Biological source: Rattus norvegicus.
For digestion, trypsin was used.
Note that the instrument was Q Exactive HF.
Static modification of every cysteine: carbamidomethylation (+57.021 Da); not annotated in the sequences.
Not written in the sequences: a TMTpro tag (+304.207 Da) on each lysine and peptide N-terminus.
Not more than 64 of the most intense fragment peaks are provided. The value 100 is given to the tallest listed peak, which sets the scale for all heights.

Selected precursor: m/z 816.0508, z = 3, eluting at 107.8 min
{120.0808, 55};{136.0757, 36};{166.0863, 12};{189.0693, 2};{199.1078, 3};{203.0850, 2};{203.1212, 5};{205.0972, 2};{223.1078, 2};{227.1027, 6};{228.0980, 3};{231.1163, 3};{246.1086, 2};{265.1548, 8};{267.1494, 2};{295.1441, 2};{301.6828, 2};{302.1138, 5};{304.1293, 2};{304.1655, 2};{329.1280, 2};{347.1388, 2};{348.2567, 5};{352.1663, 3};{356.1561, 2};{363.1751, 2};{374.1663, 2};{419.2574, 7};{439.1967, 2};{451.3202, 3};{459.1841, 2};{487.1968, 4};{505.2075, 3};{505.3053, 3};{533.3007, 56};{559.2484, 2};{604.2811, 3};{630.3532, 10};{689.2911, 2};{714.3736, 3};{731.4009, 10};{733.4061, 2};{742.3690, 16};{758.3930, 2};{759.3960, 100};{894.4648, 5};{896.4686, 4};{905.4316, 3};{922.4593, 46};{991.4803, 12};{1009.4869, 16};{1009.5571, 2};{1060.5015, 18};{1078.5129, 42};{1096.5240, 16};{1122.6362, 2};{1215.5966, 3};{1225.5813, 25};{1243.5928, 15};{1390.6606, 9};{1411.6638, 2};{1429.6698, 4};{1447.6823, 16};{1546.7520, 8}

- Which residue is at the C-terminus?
  F, phenylalanine.

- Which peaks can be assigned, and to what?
  y1 166.0863, y2 265.1548, b1 419.2574, b2 533.3007, b3 630.3532, b4 759.3960, b5 922.4593, b6 1009.4869, b7 1096.5240, b8 1243.5928, b9 1390.6606, b10 1447.6823, b11 1546.7520, b4-NH3 742.3690, b5-NH3 905.4316, b6-H2O 991.4803, b7-H2O 1078.5129, b8-H2O 1225.5813, b10-H2O 1429.6698, a2 505.3053, a4 731.4009, a5 894.4648, a8 1215.5966, internal-MG 189.0693, internal-PE-CO 199.1078, internal-AM 203.0850, internal-VM-CO 203.1212, internal-FG 205.0972, internal-PE 227.1027, internal-ASS-H2O 228.0980, internal-VM 231.1163, internal-ASS 246.1086, internal-FF-CO 267.1494, internal-FF 295.1441, internal-FGV 304.1655, internal-MGAS 347.1388, internal-FFG 352.1663, internal-SFFG 439.1967, imm. F 120.0808, imm. Y 136.0757

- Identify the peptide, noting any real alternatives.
  NNPEYSSFFGVMGASSAMVF - near certain, 99%

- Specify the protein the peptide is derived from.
  V-type proton ATPase 16 kDa proteolipid subunit c (Atp6v0c, P63081), residues 6 to 25.

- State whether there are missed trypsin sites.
  None.

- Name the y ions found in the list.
  y1 and y2.

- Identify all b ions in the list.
  b1, b2, b3, b4, b5, b6, b7, b8, b9, b10 and b11.